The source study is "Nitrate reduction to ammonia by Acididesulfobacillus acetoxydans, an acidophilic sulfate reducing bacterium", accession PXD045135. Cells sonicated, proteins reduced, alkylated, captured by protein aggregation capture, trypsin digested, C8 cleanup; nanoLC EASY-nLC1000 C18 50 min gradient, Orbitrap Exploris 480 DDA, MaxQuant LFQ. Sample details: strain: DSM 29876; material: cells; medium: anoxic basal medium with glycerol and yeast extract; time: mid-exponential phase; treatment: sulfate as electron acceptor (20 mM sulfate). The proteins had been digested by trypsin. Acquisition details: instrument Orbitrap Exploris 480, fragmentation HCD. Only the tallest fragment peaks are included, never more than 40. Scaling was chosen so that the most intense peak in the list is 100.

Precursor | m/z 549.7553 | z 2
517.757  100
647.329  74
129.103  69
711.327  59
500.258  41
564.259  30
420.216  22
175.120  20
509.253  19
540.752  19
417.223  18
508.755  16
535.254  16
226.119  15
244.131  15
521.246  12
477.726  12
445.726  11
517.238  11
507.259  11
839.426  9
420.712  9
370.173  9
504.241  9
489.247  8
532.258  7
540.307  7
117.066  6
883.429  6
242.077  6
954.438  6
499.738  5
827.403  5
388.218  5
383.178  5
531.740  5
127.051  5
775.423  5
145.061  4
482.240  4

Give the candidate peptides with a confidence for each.
GSDKFM[+15.9949]NQR [near certain, 99%]

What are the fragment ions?
  175.120 y1 +R
  417.223 y3 +NQ
  564.259 y4 +M[+15.9949]
  711.327 y5 +F
  839.426 y6 +K
  420.216 y6 2+
  477.726 y7 2+ +D
  521.246 y8 2+ +S
  145.061 b2 +GS
  535.254 b5 +DKF
  500.258 y4-CH4SO
  647.329 y5-CH4SO
  775.423 y6-CH4SO
  388.218 y6-CH4SO 2+
  489.247 y8-CH4SO 2+
  127.051 b2-H2O
  242.077 b3-H2O
  370.173 b4-H2O
  517.238 b5-H2O
  117.066 a2
  507.259 a5
  517.757 precursor-CH4SO 2+
  540.752 precursor-H2O 2+

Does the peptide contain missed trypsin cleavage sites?
1, namely after K4.

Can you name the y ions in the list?
y1, y3, y4, y5, y6, y7 and y8.

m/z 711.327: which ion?
m/z 711.327 is labelled y5, which refers to the last 5 residues (FMNQR), charge 1+.